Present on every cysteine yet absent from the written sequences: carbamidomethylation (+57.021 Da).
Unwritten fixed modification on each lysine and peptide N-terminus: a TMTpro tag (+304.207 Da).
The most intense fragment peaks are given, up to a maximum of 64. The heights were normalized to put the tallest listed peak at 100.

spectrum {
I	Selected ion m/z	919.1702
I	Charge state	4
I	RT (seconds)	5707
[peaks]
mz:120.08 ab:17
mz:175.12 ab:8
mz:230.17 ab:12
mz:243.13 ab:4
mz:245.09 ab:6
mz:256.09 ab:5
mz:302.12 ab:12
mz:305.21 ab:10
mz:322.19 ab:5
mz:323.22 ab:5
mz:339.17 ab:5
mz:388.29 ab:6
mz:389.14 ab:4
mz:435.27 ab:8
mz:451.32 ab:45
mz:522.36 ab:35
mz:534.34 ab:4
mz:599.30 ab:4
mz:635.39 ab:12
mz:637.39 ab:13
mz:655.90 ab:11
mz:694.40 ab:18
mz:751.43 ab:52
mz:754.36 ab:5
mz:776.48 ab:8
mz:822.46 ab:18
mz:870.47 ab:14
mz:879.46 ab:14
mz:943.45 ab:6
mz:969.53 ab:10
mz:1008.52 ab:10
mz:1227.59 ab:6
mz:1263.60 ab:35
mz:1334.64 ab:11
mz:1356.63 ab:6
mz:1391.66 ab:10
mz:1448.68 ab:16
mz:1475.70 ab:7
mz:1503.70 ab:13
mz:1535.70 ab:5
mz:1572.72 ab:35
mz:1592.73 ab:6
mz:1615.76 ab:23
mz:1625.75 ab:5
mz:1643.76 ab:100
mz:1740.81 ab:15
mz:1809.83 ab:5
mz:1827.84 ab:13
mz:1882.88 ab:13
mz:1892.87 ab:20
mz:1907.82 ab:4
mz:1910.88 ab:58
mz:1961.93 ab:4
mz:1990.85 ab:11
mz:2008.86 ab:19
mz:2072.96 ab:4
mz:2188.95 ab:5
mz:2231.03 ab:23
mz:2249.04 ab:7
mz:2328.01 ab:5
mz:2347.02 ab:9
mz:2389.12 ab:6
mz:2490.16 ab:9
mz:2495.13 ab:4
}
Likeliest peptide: SNSFSDEREFS[+79.9663]APST[+79.9663]PTGTLEFAGGDAK
Reliability: toss-up, 45%
Alternatives: SNSFSDEREFS[+79.9663]APS[+79.9663]TPTGTLEFAGGDAK (long shot, 25%); SNSFSDEREFSAPS[+79.9663]T[+79.9663]PTGTLEFAGGDAK (long shot, 10%); SNSFSDEREFS[+79.9663]APSTPTGT[+79.9663]LEFAGGDAK (long shot, 5%)
Localization is not certain.
From protein: AHNAK nucleoprotein (Ahnak, E9Q616)
Position in protein: 5553-5580
Precursor neutral mass: 3672.652 Da
Peak annotations (best match): 451.32 is y1, 522.36 is y2, 637.39 is y3, 694.40 is y4, 751.43 is y5, 822.46 is y6, 969.53 is y7, 1227.59 is b8, 1356.63 is b9, 1503.70 is b10, 1535.70 is y26-98^2, 1592.73 is y27-98^2, 1572.72 is b11-98, 1643.76 is b12-98, 1740.81 is b13-98, 1827.84 is b14-98, 1907.82 is b14-18, 2008.86 is b15-98, 1475.70 is a10, 243.13 is internal LE, 599.30 is internal PTGTLE, 120.08 is imm(F), 305.21 is whole tag

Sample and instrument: Organism: Mus musculus. The sample: material: chondrocytes; extract: phosphopeptide enriched (Fe-NTA); fraction: 12. The proteins had been digested by trypsin. For these measurements the instrument was Orbitrap Fusion Lumos.